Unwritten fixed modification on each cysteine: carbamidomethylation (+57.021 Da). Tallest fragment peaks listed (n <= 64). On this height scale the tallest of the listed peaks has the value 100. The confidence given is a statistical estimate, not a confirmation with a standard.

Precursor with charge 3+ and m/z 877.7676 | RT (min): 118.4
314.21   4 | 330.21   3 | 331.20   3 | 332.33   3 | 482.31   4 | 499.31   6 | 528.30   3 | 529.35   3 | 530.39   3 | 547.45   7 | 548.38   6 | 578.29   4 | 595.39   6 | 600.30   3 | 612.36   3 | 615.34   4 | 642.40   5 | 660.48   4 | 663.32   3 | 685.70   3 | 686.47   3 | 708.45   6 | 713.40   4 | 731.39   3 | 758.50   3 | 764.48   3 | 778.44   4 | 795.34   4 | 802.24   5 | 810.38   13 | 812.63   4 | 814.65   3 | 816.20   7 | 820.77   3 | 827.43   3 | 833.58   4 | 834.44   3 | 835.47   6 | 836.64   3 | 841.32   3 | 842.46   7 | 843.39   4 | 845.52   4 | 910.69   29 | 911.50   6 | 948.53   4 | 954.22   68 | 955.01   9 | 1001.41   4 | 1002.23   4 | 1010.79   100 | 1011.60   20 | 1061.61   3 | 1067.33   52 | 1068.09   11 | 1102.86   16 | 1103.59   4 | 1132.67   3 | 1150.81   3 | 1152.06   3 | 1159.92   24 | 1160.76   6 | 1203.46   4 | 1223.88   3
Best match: NAQNAILSGCSAGALAAILHCDTFR - 99%
Chemical formula: C110H179N35O36S2 | Calculated mass: 2630.2693 Da | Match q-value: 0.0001 | Order taken from the database: N1-A2, G9-S11, A12-A16, H20-R25
Matched peaks:
314.21	b3+
499.31	b5+
595.39	b6-NH3+
612.36	b6+
708.45	b7-NH3+
758.50	y14++
810.38	y23-H2O+++
812.63	b8+
835.47	y6+
836.64	y6+ isotope
910.69	y17++
948.53	y7+
954.22	y18++
1010.79	y19++
1061.61	y8+
1067.33	y20++
1102.86	y21++
1132.67	y9+
1159.92	y22++
1223.88	y23++

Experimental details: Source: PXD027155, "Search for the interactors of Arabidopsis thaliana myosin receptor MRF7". This one is from Arabidopsis thaliana. Conditions of this sample: strain: Col-0; material: whole seedlings; genotype: overexpression of GFP-ΔMRF7 (lacking DUF593); treatment: GFP-Trap pull-down; time: 2 weeks; medium: half-strength MS agar; extract: GFP-Trap co-immunoprecipitate, in-gel trypsin digest. Protease: trypsin. Setup: LTQ Orbitrap Velos, CID. Expect fragment mass errors of up to 0.5 m/z.